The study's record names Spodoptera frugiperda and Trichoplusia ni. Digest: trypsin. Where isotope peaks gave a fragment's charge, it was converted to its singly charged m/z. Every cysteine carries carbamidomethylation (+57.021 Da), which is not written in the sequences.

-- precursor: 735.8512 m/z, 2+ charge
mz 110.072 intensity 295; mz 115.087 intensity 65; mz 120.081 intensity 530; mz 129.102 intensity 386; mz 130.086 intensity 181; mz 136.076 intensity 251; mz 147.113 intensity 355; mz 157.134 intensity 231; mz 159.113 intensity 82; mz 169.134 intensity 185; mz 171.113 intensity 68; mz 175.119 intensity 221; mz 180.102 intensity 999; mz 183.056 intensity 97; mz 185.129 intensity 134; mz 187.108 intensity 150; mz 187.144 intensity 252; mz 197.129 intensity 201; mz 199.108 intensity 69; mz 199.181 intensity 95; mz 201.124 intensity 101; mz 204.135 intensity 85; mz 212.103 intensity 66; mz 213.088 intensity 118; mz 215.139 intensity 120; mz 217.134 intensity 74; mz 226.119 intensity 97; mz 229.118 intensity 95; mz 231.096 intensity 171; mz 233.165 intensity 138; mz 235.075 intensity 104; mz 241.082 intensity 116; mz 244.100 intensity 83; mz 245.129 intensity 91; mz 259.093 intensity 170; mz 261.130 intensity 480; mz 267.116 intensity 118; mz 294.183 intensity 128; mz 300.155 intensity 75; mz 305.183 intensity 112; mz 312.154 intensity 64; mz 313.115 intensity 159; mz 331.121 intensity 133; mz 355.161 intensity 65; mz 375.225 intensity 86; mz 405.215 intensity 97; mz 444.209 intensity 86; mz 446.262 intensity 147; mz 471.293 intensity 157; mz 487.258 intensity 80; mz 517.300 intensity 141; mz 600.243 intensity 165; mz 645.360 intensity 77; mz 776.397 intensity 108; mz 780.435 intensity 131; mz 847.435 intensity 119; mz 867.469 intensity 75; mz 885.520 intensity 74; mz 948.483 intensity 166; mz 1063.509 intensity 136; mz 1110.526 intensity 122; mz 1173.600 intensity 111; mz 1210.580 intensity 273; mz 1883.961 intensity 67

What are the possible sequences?
1) IM(ox)FDTAMQAALDK (secure)

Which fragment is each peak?
120.081 -> immonium F | 261.130 -> b2 | 129.102 -> y1-H2O | 147.113 -> y1 | 1210.580 -> y11 | 197.129 -> b2-CH4SO | 130.086 -> y1-NH3 | 948.483 -> y9 | 446.262 -> y4 | 517.300 -> y5 | 1063.509 -> y10 | 847.435 -> y8 | 776.397 -> y7 | 375.225 -> y3 | 645.360 -> y6 | 300.155 -> int(ALD)

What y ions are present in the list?
y1, y3, y4, y5, y6, y7, y8, y9, y10 and y11.

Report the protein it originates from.
Mannosyl-oligosaccharide alpha-1,2-mannosidase IA (O18498, Spodoptera frugiperda), residues 438 to 450; it is shared, with other genes numbering 2.